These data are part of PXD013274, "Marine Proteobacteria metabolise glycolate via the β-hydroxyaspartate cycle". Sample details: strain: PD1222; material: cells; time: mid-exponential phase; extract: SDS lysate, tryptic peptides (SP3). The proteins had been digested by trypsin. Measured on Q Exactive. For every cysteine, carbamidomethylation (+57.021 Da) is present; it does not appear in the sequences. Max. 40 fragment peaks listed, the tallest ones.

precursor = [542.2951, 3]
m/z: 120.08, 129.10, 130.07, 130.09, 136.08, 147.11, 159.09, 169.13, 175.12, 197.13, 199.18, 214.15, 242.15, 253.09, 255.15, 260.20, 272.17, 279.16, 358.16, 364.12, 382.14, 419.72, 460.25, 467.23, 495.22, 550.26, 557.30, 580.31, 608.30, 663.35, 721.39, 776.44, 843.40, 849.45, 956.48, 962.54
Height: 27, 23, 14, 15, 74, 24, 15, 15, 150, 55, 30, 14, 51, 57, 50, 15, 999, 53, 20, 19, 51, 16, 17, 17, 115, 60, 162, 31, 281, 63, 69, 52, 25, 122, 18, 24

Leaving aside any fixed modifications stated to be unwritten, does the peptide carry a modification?
Negative.

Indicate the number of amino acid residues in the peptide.
13 amino acid residues.

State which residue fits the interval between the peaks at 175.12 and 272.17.
The distance between the peaks is 97.05, which fits the residue mass of proline (P), 97.05.

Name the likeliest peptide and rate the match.
#1 HDELLLQILYDPR (very strong)

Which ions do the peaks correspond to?
ion	m/z
y1	175.12
y2	272.17
y4	550.26
y5	663.35
y6	776.44
b2	253.09
b3	382.14
b4	495.22
b5	608.30
b6	721.39
b7	849.45
b8	962.54
y2-NH3	255.15
b3-H2O	364.12
a4	467.23
a5	580.31
int(LQ-CO)	214.15
int(LQ)	242.15
int(DEL)	358.16
immonium Y	136.08

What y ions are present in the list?
y1, y2, y4, y5 and y6.

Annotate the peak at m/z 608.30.
It is b5 at m/z 608.30: the first 5 residues (HDELL), charge 1+.

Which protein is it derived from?
DUF2927 domain-containing protein (Pden_2950, A1B690), residues 305 to 317.